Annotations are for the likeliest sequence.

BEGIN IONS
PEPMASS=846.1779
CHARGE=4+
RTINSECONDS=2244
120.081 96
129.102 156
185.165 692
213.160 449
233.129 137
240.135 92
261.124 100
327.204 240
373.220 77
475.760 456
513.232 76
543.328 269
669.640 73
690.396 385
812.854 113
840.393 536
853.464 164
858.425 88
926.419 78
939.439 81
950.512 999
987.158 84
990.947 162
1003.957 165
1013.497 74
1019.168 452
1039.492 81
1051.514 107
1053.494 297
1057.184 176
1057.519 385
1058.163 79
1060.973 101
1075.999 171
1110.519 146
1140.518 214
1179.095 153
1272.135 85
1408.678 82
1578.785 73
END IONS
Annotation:
- 120.081: F immonium
- 185.165: a2
- 213.160: b2
- 233.129: int PY-CO
- 261.124: int PY
- 327.204: b3
- 373.220: y3
- 475.760: y8²⁺
- 513.232: int PGGTEA
- 543.328: y5
- 690.396: y6
- 853.464: y7
- 858.425: y15²⁺
- 950.512: y8
- 1019.168: y28³⁺
- 1057.184: y29³⁺
- 1057.519: y29³⁺ M+1
- 1179.095: y21²⁺
- 1272.135: y22²⁺
- 1408.678: y12
- 1578.785: y14
Peptide matches:
- IVNPGGTEAWGWGKNVHGLDDEVPYFGITPR 0.90
Mass error: +7.3 ppm; Explained intensity: 67%; Bond coverage: 12 of 30; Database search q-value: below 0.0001; Neutral mass: 3380.682 Da

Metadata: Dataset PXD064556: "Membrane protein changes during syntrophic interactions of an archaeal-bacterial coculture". Organisms in this study: Nitratidesulfovibrio vulgaris str. Hildenborough and Methanococcus maripaludis S2. Experimental condition: treatment: monoculture; material: whole cells; medium: CCMA medium, anaerobic, 37 °C; time: stationary phase. Cleaved with trypsin. Setup: Orbitrap Exploris 480, HCD.